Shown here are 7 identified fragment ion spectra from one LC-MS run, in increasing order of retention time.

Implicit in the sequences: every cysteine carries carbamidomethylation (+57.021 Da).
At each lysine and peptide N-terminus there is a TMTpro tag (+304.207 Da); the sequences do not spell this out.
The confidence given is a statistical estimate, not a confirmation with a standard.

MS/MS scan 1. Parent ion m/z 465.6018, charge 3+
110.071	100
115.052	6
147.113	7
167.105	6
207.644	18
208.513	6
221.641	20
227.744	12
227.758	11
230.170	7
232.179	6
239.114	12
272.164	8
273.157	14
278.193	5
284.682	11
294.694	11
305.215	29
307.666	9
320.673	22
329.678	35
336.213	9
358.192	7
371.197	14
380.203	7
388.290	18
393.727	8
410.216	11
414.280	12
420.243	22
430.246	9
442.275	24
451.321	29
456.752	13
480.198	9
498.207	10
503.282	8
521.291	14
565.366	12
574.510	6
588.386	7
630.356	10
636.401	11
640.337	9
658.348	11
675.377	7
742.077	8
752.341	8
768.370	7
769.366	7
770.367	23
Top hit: HTDTANK
Confidence: 98%
Chemical formula: C47[13C]14H101N13[15N]4O19
Ion assignments:
110.071	100	imm(H)
115.052	6	unassigned
147.113	7	unassigned
167.105	6	unassigned
207.644	18	unassigned
208.513	6	unassigned
221.641	20	b1++
227.744	12	unassigned
227.758	11	unassigned
230.170	7	unassigned
232.179	6	unassigned
239.114	12	unassigned
272.164	8	b2++
273.157	14	unassigned
278.193	5	unassigned
284.682	11	unassigned
294.694	11	unassigned
305.215	29	tag ion
307.666	9	unassigned
320.673	22	b3-H2O++
329.678	35	b3++
336.213	9	unassigned
358.192	7	unassigned
371.197	14	b4-H2O++
380.203	7	b4++
388.290	18	unassigned
393.727	8	unassigned
410.216	11	unassigned
414.280	12	a1
420.243	22	unassigned
430.246	9	unassigned
442.275	24	b1
451.321	29	y1
456.752	13	unassigned
480.198	9	unassigned
498.207	10	unassigned
503.282	8	unassigned
521.291	14	unassigned
565.366	12	y2
574.510	6	unassigned
588.386	7	unassigned
630.356	10	a3
636.401	11	y3
640.337	9	b3-H2O
658.348	11	b3
675.377	7	unassigned
742.077	8	unassigned
752.341	8	unassigned
768.370	7	unassigned
769.366	7	unassigned
770.367	23	unassigned

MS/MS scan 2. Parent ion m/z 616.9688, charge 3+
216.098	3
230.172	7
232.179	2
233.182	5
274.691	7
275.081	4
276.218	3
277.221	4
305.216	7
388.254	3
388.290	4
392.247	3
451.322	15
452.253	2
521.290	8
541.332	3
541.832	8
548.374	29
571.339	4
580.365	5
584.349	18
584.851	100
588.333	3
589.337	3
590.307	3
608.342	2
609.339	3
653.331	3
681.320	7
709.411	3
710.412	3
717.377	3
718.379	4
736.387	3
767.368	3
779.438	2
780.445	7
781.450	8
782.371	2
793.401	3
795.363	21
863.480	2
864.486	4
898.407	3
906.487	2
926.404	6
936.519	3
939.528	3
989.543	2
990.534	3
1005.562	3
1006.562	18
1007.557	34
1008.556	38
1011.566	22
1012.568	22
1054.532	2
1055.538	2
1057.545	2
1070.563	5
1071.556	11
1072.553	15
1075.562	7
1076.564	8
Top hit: SECNMCNTPK
Confidence: 99%
Chemical formula: C62[13C]14H127N17[15N]4O25S3
Ion assignments:
216.098	3	unassigned
230.172	7	unassigned
232.179	2	unassigned
233.182	5	unassigned
274.691	7	y2++
275.081	4	unassigned
276.218	3	unassigned
277.221	4	unassigned
305.216	7	tag ion
388.254	3	unassigned
388.290	4	unassigned
392.247	3	b1
451.322	15	y1
452.253	2	unassigned
521.290	8	b2
541.332	3	unassigned
541.832	8	unassigned
548.374	29	y2
571.339	4	unassigned
580.365	5	unassigned
584.349	18	unassigned
584.851	100	unassigned
588.333	3	unassigned
589.337	3	unassigned
590.307	3	unassigned
608.342	2	unassigned
609.339	3	unassigned
653.331	3	a3
681.320	7	b3
709.411	3	unassigned
710.412	3	unassigned
717.377	3	unassigned
718.379	4	unassigned
736.387	3	unassigned
767.368	3	a4
779.438	2	unassigned
780.445	7	unassigned
781.450	8	unassigned
782.371	2	unassigned
793.401	3	unassigned
795.363	21	b4
863.480	2	unassigned
864.486	4	unassigned
898.407	3	a5
906.487	2	unassigned
926.404	6	b5
936.519	3	unassigned
939.528	3	unassigned
989.543	2	unassigned
990.534	3	unassigned
1005.562	3	unassigned
1006.562	18	unassigned
1007.557	34	unassigned
1008.556	38	unassigned
1011.566	22	unassigned
1012.568	22	unassigned
1054.532	2	y6
1055.538	2	y6 isotope
1057.545	2	unassigned
1070.563	5	unassigned
1071.556	11	unassigned
1072.553	15	unassigned
1075.562	7	unassigned
1076.564	8	unassigned

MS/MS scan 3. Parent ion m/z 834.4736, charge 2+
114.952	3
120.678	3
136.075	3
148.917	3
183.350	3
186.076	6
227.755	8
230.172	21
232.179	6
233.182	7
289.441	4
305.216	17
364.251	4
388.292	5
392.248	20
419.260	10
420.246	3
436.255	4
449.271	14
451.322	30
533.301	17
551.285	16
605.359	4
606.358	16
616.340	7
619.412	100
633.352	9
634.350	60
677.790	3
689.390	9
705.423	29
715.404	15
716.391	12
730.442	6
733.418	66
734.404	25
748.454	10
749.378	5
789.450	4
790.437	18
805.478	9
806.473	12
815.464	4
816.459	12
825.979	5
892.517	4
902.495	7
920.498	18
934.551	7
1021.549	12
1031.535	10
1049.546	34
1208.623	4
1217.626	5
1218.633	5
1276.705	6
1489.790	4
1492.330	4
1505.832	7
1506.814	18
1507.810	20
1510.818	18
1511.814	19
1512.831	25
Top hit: SGPSTVSEPAK
Confidence: 90%
Chemical formula: C60[13C]14H124N14[15N]4O24
Ion assignments:
114.952	3	unassigned
120.678	3	unassigned
136.075	3	unassigned
148.917	3	unassigned
183.350	3	unassigned
186.076	6	unassigned
227.755	8	unassigned
230.172	21	unassigned
232.179	6	unassigned
233.182	7	unassigned
289.441	4	unassigned
305.216	17	tag ion
364.251	4	a1
388.292	5	unassigned
392.248	20	b1
419.260	10	unassigned
420.246	3	unassigned
436.255	4	unassigned
449.271	14	b2
451.322	30	y1
533.301	17	unassigned
551.285	16	unassigned
605.359	4	a4
606.358	16	unassigned
616.340	7	unassigned
619.412	100	y3
633.352	9	b4
634.350	60	unassigned
677.790	3	unassigned
689.390	9	unassigned
705.423	29	unassigned
715.404	15	unassigned
716.391	12	b5-H2O
730.442	6	y4-H2O
733.418	66	unassigned
734.404	25	b5
748.454	10	y4
749.378	5	unassigned
789.450	4	unassigned
790.437	18	unassigned
805.478	9	unassigned
806.473	12	unassigned
815.464	4	b6-H2O
816.459	12	unassigned
825.979	5	parent-NH3++
892.517	4	unassigned
902.495	7	b7-H2O
920.498	18	b7
934.551	7	y6
1021.549	12	a8
1031.535	10	b8-H2O
1049.546	34	b8
1208.623	4	unassigned
1217.626	5	b10
1218.633	5	b10 isotope
1276.705	6	y10
1489.790	4	unassigned
1492.330	4	unassigned
1505.832	7	unassigned
1506.814	18	unassigned
1507.810	20	unassigned
1510.818	18	unassigned
1511.814	19	unassigned
1512.831	25	unassigned

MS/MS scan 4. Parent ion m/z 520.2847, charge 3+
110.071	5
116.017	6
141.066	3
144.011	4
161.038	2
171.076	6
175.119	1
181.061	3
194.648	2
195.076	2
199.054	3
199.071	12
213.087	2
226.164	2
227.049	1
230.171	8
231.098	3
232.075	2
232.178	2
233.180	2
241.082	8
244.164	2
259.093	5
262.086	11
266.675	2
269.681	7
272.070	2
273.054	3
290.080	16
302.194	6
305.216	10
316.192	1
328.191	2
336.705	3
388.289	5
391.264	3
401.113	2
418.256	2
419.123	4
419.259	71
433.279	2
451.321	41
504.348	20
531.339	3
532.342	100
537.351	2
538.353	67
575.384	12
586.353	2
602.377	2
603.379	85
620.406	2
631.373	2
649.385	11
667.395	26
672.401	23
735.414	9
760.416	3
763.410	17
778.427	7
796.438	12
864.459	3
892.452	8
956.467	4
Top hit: NLACEESK
Confidence: 99%
Chemical formula: C53[13C]14H113N13[15N]4O22S
Ion assignments:
110.071	5	unassigned
116.017	6	unassigned
141.066	3	unassigned
144.011	4	unassigned
161.038	2	unassigned
171.076	6	unassigned
175.119	1	unassigned
181.061	3	unassigned
194.648	2	unassigned
195.076	2	unassigned
199.054	3	unassigned
199.071	12	unassigned
213.087	2	unassigned
226.164	2	y1++
227.049	1	unassigned
230.171	8	unassigned
231.098	3	int(EE-CO)
232.075	2	int(AC)
232.178	2	unassigned
233.180	2	unassigned
241.082	8	int(EE-H2O)
244.164	2	unassigned
259.093	5	int(EE)
262.086	11	int(CE-CO)
266.675	2	unassigned
269.681	7	y2++
272.070	2	int(CE-H2O)
273.054	3	unassigned
290.080	16	int(CE)
302.194	6	unassigned
305.216	10	tag ion
316.192	1	unassigned
328.191	2	unassigned
336.705	3	unassigned
388.289	5	unassigned
391.264	3	a1
401.113	2	int(CEE-H2O)
418.256	2	unassigned
419.123	4	int(CEE)
419.259	71	b1
433.279	2	unassigned
451.321	41	y1
504.348	20	a2
531.339	3	unassigned
532.342	100	b2
537.351	2	unassigned
538.353	67	y2
575.384	12	a3
586.353	2	b3-NH3
602.377	2	unassigned
603.379	85	b3
620.406	2	unassigned
631.373	2	unassigned
649.385	11	y3-H2O
667.395	26	y3
672.401	23	unassigned
735.414	9	a4
760.416	3	unassigned
763.410	17	b4
778.427	7	y4-H2O
796.438	12	y4
864.459	3	a5
892.452	8	b5
956.467	4	y5

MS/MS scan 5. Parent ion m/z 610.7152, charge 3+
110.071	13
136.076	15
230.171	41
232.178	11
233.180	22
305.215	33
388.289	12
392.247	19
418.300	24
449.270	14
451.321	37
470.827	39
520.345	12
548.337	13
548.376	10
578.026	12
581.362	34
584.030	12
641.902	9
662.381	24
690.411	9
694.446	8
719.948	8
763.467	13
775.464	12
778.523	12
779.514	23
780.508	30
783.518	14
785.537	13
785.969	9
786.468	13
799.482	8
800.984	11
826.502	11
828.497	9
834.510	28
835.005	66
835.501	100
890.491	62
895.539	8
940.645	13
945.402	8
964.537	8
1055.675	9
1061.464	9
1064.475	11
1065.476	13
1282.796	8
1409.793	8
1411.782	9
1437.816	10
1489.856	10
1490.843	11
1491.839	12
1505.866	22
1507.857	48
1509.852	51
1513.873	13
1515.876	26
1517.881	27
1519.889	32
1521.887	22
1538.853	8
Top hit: SGVNLDGKK
Confidence: 99%
Chemical formula: C62[13C]21H143N15[15N]6O23
Ion assignments:
110.071	13	unassigned
136.076	15	unassigned
230.171	41	unassigned
232.178	11	unassigned
233.180	22	unassigned
305.215	33	tag ion
388.289	12	unassigned
392.247	19	b1
418.300	24	unassigned
449.270	14	b2
451.321	37	y1
470.827	39	y3++
520.345	12	a3
548.337	13	b3
548.376	10	unassigned
578.026	12	unassigned
581.362	34	unassigned
584.030	12	unassigned
641.902	9	y6++
662.381	24	b4
690.411	9	b8++
694.446	8	unassigned
719.948	8	y8++
763.467	13	unassigned
775.464	12	b5
778.523	12	unassigned
779.514	23	unassigned
780.508	30	unassigned
783.518	14	unassigned
785.537	13	unassigned
785.969	9	unassigned
786.468	13	unassigned
799.482	8	unassigned
800.984	11	unassigned
826.502	11	unassigned
828.497	9	unassigned
834.510	28	unassigned
835.005	66	unassigned
835.501	100	unassigned
890.491	62	b6
895.539	8	unassigned
940.645	13	y3
945.402	8	unassigned
964.537	8	unassigned
1055.675	9	y4
1061.464	9	unassigned
1064.475	11	unassigned
1065.476	13	unassigned
1282.796	8	y6
1409.793	8	unassigned
1411.782	9	unassigned
1437.816	10	unassigned
1489.856	10	unassigned
1490.843	11	unassigned
1491.839	12	unassigned
1505.866	22	unassigned
1507.857	48	unassigned
1509.852	51	unassigned
1513.873	13	unassigned
1515.876	26	unassigned
1517.881	27	unassigned
1519.889	32	unassigned
1521.887	22	unassigned
1538.853	8	unassigned

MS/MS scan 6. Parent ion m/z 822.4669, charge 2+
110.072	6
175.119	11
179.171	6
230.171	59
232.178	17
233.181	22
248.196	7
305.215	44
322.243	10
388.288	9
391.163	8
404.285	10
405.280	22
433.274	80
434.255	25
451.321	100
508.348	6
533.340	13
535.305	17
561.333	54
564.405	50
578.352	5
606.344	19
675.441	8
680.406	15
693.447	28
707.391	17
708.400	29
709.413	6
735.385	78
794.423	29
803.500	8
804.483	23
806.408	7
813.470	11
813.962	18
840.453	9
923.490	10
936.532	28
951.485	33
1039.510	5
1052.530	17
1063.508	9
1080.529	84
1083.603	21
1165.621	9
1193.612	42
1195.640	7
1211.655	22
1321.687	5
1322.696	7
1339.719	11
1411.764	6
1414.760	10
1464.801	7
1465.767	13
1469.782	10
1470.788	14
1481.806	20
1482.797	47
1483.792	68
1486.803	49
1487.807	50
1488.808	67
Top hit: QQFDQEIK
Confidence: 99%
Chemical formula: C61[13C]14H120N14[15N]4O22
Ion assignments:
110.072	6	unassigned
175.119	11	unassigned
179.171	6	unassigned
230.171	59	unassigned
232.178	17	unassigned
233.181	22	unassigned
248.196	7	unassigned
305.215	44	tag ion
322.243	10	unassigned
388.288	9	unassigned
391.163	8	int(QFD)
404.285	10	unassigned
405.280	22	a1
433.274	80	b1
434.255	25	unassigned
451.321	100	y1
508.348	6	unassigned
533.340	13	a2
535.305	17	unassigned
561.333	54	b2
564.405	50	y2
578.352	5	unassigned
606.344	19	unassigned
675.441	8	y3-H2O
680.406	15	a3
693.447	28	y3
707.391	17	unassigned
708.400	29	b3
709.413	6	unassigned
735.385	78	unassigned
794.423	29	unassigned
803.500	8	y4-H2O
804.483	23	y4-NH3
806.408	7	b4-NH3
813.470	11	unassigned
813.962	18	unassigned
840.453	9	unassigned
923.490	10	a5
936.532	28	y5
951.485	33	b5
1039.510	5	unassigned
1052.530	17	a6
1063.508	9	b6-NH3
1080.529	84	b6
1083.603	21	y6
1165.621	9	a7
1193.612	42	b7
1195.640	7	unassigned
1211.655	22	y7
1321.687	5	unassigned
1322.696	7	unassigned
1339.719	11	unassigned
1411.764	6	unassigned
1414.760	10	unassigned
1464.801	7	unassigned
1465.767	13	unassigned
1469.782	10	unassigned
1470.788	14	unassigned
1481.806	20	unassigned
1482.797	47	unassigned
1483.792	68	unassigned
1486.803	49	unassigned
1487.807	50	unassigned
1488.808	67	unassigned

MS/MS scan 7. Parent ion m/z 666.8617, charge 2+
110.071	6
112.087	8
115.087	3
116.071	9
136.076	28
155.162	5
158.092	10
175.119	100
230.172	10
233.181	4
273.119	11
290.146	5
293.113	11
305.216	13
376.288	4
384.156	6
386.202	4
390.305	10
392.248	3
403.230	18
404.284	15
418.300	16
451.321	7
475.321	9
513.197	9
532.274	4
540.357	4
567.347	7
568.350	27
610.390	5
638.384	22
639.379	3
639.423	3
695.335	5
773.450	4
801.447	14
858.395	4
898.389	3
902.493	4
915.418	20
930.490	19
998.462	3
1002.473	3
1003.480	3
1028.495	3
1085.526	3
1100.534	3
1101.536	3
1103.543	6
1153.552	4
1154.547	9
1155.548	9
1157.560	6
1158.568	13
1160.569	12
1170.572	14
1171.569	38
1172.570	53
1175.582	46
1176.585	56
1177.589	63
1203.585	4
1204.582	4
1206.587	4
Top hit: IGYYEIDR
Confidence: 99%
Chemical formula: C55[13C]7H94N12[15N]2O18
Ion assignments:
110.071	6	unassigned
112.087	8	imm(R-NH3)
115.087	3	unassigned
116.071	9	unassigned
136.076	28	imm(Y)
155.162	5	unassigned
158.092	10	y1-NH3
175.119	100	y1
230.172	10	unassigned
233.181	4	unassigned
273.119	11	y2-NH3
290.146	5	y2
293.113	11	unassigned
305.216	13	tag ion
376.288	4	unassigned
384.156	6	int(GYY)
386.202	4	y3-NH3
390.305	10	a1
392.248	3	unassigned
403.230	18	y3
404.284	15	unassigned
418.300	16	b1
451.321	7	unassigned
475.321	9	b2
513.197	9	int(GYYE)
532.274	4	y4
540.357	4	unassigned
567.347	7	unassigned
568.350	27	unassigned
610.390	5	a3
638.384	22	b3
639.379	3	unassigned
639.423	3	unassigned
695.335	5	y5
773.450	4	a4
801.447	14	b4
858.395	4	y6
898.389	3	y7-NH3
902.493	4	a5
915.418	20	y7
930.490	19	b5
998.462	3	unassigned
1002.473	3	unassigned
1003.480	3	unassigned
1028.495	3	unassigned
1085.526	3	unassigned
1100.534	3	unassigned
1101.536	3	unassigned
1103.543	6	unassigned
1153.552	4	unassigned
1154.547	9	unassigned
1155.548	9	unassigned
1157.560	6	unassigned
1158.568	13	unassigned
1160.569	12	unassigned
1170.572	14	unassigned
1171.569	38	unassigned
1172.570	53	unassigned
1175.582	46	unassigned
1176.585	56	unassigned
1177.589	63	unassigned
1203.585	4	unassigned
1204.582	4	unassigned
1206.587	4	unassigned

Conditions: Taxon: Homo sapiens. The digestion used trypsin. Fragmentation: HCD.